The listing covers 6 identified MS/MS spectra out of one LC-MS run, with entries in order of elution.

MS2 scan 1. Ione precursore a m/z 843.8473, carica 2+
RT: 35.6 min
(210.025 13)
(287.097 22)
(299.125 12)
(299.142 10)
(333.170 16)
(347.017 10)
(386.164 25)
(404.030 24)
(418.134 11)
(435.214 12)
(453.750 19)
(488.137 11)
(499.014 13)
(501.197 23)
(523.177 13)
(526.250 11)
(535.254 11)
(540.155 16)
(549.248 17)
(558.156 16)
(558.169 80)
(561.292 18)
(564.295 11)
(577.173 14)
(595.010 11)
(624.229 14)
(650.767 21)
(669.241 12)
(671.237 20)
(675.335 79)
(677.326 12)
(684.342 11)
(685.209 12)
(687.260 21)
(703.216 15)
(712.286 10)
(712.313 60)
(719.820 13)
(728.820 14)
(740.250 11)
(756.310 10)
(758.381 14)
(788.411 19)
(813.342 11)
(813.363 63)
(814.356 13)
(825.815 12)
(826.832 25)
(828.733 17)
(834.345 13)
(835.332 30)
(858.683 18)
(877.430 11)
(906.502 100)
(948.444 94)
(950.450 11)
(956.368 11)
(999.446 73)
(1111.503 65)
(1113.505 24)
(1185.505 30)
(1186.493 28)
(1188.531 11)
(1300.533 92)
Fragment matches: b5-H2O (558.169) | y5 (561.292) | y6 (675.335) | y7 (788.411) | parent-NH3 2+ (835.332) | y8 (948.444) | y9 (1111.503)
Assignment: EDDDTYC[+57.0215]INDLGEK
Estimated probability: 90%

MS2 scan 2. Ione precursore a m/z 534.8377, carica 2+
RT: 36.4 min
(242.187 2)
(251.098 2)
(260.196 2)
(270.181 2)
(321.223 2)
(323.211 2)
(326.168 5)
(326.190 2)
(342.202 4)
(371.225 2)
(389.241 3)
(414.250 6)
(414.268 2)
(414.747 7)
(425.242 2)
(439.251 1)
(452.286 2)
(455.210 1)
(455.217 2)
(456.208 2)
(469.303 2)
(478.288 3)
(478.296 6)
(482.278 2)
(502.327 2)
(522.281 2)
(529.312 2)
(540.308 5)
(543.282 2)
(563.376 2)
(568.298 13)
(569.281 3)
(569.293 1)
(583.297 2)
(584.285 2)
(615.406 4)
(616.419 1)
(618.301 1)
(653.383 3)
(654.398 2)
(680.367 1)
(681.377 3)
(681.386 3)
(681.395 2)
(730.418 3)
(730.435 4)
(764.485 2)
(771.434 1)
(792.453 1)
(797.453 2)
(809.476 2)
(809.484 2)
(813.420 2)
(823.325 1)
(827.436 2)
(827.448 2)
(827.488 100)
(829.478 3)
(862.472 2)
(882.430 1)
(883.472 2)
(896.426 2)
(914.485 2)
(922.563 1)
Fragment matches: b2 (242.187) | y2 (260.196) | int DII (342.202) | y3-H2O (371.225) | y3 (389.241) | y7 2+ (414.250) | int IIEI (469.303) | y8 2+ (478.296) | y4 (502.327) | int PDIIE (568.298) | y5 (615.406) | int PDIIEI (681.386) | y6 (730.435) | b7-NH3 (792.453) | b7 (809.476) | y7 (827.488) | b8 (922.563)
Assignment: IKPDIIEIK
Estimated probability: 99%

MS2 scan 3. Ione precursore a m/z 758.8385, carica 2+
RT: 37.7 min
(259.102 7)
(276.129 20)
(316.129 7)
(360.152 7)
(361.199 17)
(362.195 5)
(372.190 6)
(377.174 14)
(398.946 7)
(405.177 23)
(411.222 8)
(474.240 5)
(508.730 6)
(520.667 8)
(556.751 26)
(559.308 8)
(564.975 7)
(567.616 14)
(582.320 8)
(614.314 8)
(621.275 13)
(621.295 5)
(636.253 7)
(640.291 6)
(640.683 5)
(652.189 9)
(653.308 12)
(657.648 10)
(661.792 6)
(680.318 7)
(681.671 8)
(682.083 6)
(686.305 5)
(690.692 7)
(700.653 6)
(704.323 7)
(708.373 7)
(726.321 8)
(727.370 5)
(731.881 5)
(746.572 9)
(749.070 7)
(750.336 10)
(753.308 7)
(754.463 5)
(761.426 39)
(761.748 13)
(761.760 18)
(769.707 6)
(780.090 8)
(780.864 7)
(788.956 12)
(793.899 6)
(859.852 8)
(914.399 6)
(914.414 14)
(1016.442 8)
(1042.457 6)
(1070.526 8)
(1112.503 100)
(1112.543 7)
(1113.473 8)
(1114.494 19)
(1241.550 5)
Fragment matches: b3 (276.129) | y2 (361.199) | b4 (405.177) | y9 2+ (556.751) | y10 2+ (621.275) | b7-H2O (686.305) | b7 (704.323) | y5 (726.321) | parent-NH3 2+ (750.336) | y7 (914.399) | y9 (1112.503) | y10 (1241.550)
Assignment: FGAEPTTSSYDWR
Estimated probability: 99%

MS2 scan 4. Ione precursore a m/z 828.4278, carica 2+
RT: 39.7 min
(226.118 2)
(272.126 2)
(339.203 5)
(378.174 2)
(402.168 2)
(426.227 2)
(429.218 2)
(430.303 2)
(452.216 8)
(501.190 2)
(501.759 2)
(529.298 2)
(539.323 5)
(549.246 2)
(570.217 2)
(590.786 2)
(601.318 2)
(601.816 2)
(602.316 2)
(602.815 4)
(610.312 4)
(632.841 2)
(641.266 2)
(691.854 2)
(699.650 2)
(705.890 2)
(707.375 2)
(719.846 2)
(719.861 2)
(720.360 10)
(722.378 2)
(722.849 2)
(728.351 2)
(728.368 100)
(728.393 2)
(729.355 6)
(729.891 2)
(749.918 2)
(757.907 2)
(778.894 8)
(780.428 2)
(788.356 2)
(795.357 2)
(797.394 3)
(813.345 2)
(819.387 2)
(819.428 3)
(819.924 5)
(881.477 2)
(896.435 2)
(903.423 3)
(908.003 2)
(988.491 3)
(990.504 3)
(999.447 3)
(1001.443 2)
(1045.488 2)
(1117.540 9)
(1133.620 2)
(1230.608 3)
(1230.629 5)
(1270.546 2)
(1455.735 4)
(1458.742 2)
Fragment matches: int PQ (226.118) | int PQL (339.203) | b4 (426.227) | y8-NH3 2+ (429.218) | y4 (430.303) | b5 (539.323) | y13-NH3 2+ (719.861) | y13 2+ (728.368) | y14 2+ (778.894) | parent-H2O 2+ (819.428) | parent-NH3 2+ (819.924) | y9 (988.491) | y10 (1117.540) | y11 (1230.629) | y13 (1455.735)
Assignment: VTPQLENDDDVALVK
Estimated probability: 90%

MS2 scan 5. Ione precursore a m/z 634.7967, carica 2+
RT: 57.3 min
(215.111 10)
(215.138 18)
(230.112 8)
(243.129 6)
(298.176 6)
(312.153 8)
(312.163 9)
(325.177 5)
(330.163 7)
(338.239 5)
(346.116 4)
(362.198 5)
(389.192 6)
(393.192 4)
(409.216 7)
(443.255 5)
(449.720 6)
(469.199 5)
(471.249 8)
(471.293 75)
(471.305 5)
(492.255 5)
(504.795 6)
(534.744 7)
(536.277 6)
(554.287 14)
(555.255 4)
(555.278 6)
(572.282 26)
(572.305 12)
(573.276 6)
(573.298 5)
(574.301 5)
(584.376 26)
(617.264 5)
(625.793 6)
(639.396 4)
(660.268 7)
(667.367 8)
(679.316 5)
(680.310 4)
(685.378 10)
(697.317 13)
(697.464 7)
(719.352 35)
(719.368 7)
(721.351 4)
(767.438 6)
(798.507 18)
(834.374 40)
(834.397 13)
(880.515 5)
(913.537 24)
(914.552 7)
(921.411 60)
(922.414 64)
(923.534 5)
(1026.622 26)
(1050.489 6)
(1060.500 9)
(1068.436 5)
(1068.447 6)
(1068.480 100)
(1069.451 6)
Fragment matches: y3 (409.216) | y8 2+ (534.744) | y4-NH3 (555.255) | y4 (572.282) | parent-H2O 2+ (625.793) | b6-H2O (679.316) | b6 (697.317) | y5 (719.352) | y6 (834.374) | y7 (921.411) | y7 isotope (922.414) | y8 (1068.480)
Assignment: SIFSDFYFSR
Estimated probability: 99%
Further peaks fit a co-eluting peptide: EILDTLIPNLK [z=2] - y4 (471.293) | y5 (584.376) | b6 (685.378) | y6 (697.464) | y7 (798.507) | y8 (913.537) | y9 (1026.622)

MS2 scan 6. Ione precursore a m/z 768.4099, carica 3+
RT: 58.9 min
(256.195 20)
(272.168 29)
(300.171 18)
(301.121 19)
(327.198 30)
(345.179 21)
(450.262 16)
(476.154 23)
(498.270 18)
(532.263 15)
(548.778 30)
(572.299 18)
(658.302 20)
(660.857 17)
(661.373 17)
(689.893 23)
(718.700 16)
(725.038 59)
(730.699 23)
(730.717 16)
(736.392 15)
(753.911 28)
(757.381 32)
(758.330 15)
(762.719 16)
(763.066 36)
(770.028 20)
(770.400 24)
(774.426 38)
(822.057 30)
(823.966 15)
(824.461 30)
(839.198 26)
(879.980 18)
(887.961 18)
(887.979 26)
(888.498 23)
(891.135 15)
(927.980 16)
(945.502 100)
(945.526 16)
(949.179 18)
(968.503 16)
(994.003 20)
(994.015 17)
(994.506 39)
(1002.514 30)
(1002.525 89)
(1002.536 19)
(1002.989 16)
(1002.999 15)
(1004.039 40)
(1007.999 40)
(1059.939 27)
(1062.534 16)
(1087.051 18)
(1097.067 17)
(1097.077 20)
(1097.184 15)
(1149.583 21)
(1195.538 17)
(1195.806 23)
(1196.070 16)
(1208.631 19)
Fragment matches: b2 (300.171) | y4 (450.262) | y11 2+ (660.857) | parent-NH3 3+ (762.719) | y13 2+ (774.426) | y14 2+ (823.966) | y14 2+ isotope (824.461) | y15 2+ (887.979) | y16 2+ (945.502) | y17-NH3 2+ (994.015) | y17 2+ (1002.525) | y18-NH3 2+ (1087.051)
Assignment: LWNDQVNLLLTEEERGFVK
Estimated probability: 90%

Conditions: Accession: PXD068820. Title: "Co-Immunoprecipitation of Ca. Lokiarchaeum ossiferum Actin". Organism of origin: Candidatus Lokiarchaeum ossiferum. The study asks which proteins interact with the archaeal actin homologue (Lokiactin) in the Asgard archaeon Candidatus Lokiarchaeum ossiferum, as part of work on actin-dependent protrusion dynamics and crawling motility. Formaldehyde-crosslinked enrichment cultures were lysed, and Lokiactin complexes were immunoprecipitated with an anti-Lokiactin antibody, with IgG beads as the negative control, in replicate pull-downs. The digesting enzyme was trypsin. Instrument | timsTOF HT.